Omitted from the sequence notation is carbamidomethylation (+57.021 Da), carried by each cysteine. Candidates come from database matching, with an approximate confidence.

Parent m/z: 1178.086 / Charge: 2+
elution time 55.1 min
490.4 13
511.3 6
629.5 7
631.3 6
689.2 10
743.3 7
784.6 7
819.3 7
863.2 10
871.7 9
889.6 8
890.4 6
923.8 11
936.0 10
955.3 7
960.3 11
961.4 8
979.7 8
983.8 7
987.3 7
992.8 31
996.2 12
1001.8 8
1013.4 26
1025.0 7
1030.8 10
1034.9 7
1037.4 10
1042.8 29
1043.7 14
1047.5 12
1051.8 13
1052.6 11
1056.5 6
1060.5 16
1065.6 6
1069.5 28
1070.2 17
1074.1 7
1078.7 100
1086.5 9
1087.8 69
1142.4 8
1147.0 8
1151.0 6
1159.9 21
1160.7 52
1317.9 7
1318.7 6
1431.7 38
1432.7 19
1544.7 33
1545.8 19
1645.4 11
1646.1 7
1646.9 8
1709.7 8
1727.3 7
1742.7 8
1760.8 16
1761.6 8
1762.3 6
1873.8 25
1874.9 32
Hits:
1) SPSGHYPYASLGTLLTDIQTAY (99%)
Chemical formula: C107H159N25O35
Calculated mass: 2354.1430 Da
Explained intensity: 39%
Backbone bonds with an ion: 9 of 21
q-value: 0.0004
Source protein: Clostridial hydrophobic W (FXB42_00070, A0A5D0WVC5)
Residues: 597-618
Species: Acetobacterium wieringae
Precursor neutral mass: 2354.157 Da
Termini: one end was not made by the enzyme
Stretches of unproven order: S1-A9, G12-T13, T16-D17, Q19-A21
Fragment ions: 960.3 (b9), 961.4 (b9 iso1), 1037.4 (y9), 1047.5 (b10), 1087.8 (b21²⁺), 1142.4 (b11-H2O), 1160.7 (b11), 1431.7 (b14), 1432.7 (b14 iso1), 1544.7 (b15), 1545.8 (b15 iso1), 1709.7 (y16-NH3), 1742.7 (b17-H2O), 1760.8 (b17), 1761.6 (b17 iso1), 1873.8 (b18), 1874.9 (b18 iso1)

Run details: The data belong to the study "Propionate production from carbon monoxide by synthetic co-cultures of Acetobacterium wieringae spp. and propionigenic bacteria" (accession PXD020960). The study covers Acetobacterium wieringae and Anaerotignum neopropionicum DSM 3847. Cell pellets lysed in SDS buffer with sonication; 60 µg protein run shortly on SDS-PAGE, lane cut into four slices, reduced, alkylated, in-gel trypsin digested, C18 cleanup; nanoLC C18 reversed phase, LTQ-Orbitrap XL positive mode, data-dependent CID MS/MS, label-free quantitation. Recorded for this sample: strain: Acetobacterium wieringae strain JM + Anaerotignum neopropionicum DSM 3847; material: cell pellet; treatment: carbon monoxide with 20 mM acetate; medium: basal medium with 1 mM formate, 0.1 g/L yeast extract, 20 mM acetate, CO/N2/CO2 (50:30:20) headspace; time: day 15; extract: SDS lysate, in-gel trypsin digest; fraction: gel slice 2. The proteins were cleaved with trypsin. Peptide fragmentation: CID. Fragment m/z values are accurate only to about 0.5.